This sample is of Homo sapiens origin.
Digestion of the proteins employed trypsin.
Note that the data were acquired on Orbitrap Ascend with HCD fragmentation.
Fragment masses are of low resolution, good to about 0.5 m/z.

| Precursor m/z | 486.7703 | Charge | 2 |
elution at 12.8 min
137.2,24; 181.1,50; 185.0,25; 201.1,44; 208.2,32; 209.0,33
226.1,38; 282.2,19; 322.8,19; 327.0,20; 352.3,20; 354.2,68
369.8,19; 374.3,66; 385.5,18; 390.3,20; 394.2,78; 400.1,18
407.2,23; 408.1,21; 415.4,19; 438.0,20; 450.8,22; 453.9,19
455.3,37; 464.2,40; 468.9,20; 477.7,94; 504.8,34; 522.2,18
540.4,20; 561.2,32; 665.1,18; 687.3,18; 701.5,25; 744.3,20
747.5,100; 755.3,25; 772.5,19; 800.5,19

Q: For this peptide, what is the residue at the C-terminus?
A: Lysine [K].

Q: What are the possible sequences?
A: QPPQQPAAK(+8)
Posterior probability: 0.99

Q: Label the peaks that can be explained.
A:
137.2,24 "y1-H2O+"; 181.1,50 "none"; 185.0,25 "none"; 201.1,44 "none"; 208.2,32 "y2-H2O+ or b2-H2O+"; 209.0,33 "none"
226.1,38 "y2+ or b2+"; 282.2,19 "none"; 322.8,19 "none"; 327.0,20 "none"; 352.3,20 "none"; 354.2,68 "none"
369.8,19 "none"; 374.3,66 "y7++"; 385.5,18 "none"; 390.3,20 "none"; 394.2,78 "y4+"; 400.1,18 "none"
407.2,23 "none"; 408.1,21 "none"; 415.4,19 "none"; 438.0,20 "none"; 450.8,22 "none"; 453.9,19 "none"
455.3,37 "none"; 464.2,40 "none"; 468.9,20 "none"; 477.7,94 "precursor-H2O++"; 504.8,34 "none"; 522.2,18 "y5+"
540.4,20 "none"; 561.2,32 "b5-H2O+"; 665.1,18 "none"; 687.3,18 "none"; 701.5,25 "none"; 744.3,20 "none"
747.5,100 "y7+"; 755.3,25 "none"; 772.5,19 "none"; 800.5,19 "b8-H2O+"

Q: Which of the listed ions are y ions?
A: y4, y5 and y7.

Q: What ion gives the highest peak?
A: m/z: 747.5 | Ion: y7+ | Description: the last 7 residues (PQQPAAK), charge 1+

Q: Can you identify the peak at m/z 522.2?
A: The peak at m/z 522.2 comes from y5+, that is, the last 5 residues (QPAAK), charge 1+.

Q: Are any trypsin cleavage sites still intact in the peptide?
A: The peptide contains none.